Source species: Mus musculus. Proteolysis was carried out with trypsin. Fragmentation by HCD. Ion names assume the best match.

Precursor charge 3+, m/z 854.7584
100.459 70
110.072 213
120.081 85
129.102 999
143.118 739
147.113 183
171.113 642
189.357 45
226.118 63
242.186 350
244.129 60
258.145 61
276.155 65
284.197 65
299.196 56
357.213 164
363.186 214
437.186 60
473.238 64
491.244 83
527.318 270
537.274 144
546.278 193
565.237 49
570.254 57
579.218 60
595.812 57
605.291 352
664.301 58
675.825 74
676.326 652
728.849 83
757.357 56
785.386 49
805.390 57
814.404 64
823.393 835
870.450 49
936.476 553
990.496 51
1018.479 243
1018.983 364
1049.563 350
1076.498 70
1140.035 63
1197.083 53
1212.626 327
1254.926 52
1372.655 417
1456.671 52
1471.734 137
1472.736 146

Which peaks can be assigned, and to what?
147.113 -> y1 +K, 276.155 -> y2 +E, 363.186 -> y3 +S, 491.244 -> y4 +Q, 605.291 -> y5 +N, 676.326 -> y6 +A, 823.393 -> y7 +F, 936.476 -> y8 +L, 1049.563 -> y9 +L, 1212.626 -> y10 +Y, 1372.655 -> y11 +C[Carbamidomethyl], 1471.734 -> y12 +V, 1018.479 -> y17²⁺, 1140.035 -> y19²⁺ +KD, 171.113 -> b2 +AV, 284.197 -> b3 +L, 527.318 -> b5 +KD, 990.496 -> b9, 546.278 -> b10²⁺ +T, 595.812 -> b11²⁺ +V, 675.825 -> b12²⁺ +C[Carbamidomethyl], 757.357 -> b13²⁺ +Y, 870.450 -> b15²⁺ +LL, 129.102 -> y1-H2O, 258.145 -> y2-H2O, 473.238 -> y4-H2O, 805.390 -> y7-H2O, 537.274 -> b10-H2O²⁺, 143.118 -> a2, 242.186 -> LK internal, 244.129 -> KD internal, 357.213 -> LKD internal, 437.186 -> C[Carbamidomethyl]YL internal, 565.237 -> PNDHT internal, 664.301 -> PNDHTV internal, 110.072 -> imm H, 120.081 -> imm F, 1018.983 -> y17²⁺ iso1, 1472.736 -> y12 iso1

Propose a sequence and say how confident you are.
AVLKDPNDHTVC[Carbamidomethyl]YLLFANQSEK
How sure: confident, 99%

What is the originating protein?
NADH-cytochrome b5 reductase 3 (Cyb5r3, Q9DCN2), residues 193 to 214.

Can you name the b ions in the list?
b2, b3, b5, b9, b10, b11, b12, b13 and b15.

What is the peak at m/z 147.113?
m/z 147.113 = y1; the last residue (K), charge 1+.

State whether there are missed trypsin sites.
The count is 1, after K4.